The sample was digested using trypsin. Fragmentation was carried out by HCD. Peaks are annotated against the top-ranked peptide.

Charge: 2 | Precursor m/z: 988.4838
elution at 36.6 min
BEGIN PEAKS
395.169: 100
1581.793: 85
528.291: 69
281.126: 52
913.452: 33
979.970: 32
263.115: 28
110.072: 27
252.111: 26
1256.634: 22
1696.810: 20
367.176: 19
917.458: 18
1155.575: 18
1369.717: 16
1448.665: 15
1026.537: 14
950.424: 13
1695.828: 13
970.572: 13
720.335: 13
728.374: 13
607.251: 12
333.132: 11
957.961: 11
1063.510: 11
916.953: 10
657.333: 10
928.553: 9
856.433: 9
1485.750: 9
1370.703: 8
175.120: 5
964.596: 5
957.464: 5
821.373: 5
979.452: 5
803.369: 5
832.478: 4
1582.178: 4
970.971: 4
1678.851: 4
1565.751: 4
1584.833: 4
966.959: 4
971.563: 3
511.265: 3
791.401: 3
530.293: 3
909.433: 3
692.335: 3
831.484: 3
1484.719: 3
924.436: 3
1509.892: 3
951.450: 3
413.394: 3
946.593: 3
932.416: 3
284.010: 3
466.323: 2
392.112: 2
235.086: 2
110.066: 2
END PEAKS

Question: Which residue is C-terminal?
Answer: Arginine, i.e. R.

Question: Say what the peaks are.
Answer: b(3) at 395.169 | y(14) at 1581.793 | y(4) at 528.291 | b(2) at 281.126 | y(8) at 913.452 | p-NH3 2+ at 979.970 | b(2)-H2O at 263.115 | imm. H at 110.072 | internal HN at 252.111 | y(11) at 1256.634 | a(3) at 367.176 | y(16) 2+ M+1 at 917.458 | y(10) at 1155.575 | y(12) at 1369.717 | b(13) at 1448.665 | y(9) at 1026.537 | b(8) at 950.424 | y(15) at 1695.828 | b(6) at 720.335 | y(6) at 728.374 | b(5) at 607.251 | b(9) at 1063.510 | y(16) 2+ at 916.953 | y(5) at 657.333 | y(7) at 856.433 | y(1) at 175.120 | b(7)-H2O at 803.369 | y(4)-NH3 at 511.265 | y(14) 2+ at 791.401 | a(6) at 692.335 | b(8)-H2O at 932.416

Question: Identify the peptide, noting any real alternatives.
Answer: (ac)-THNPDLTELGQAEPQQR, probability 99%

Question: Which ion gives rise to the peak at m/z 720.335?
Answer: m/z 720.335 = b(6); the first 6 residues (THNPDL), charge 1+.

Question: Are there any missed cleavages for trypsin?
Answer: No, none.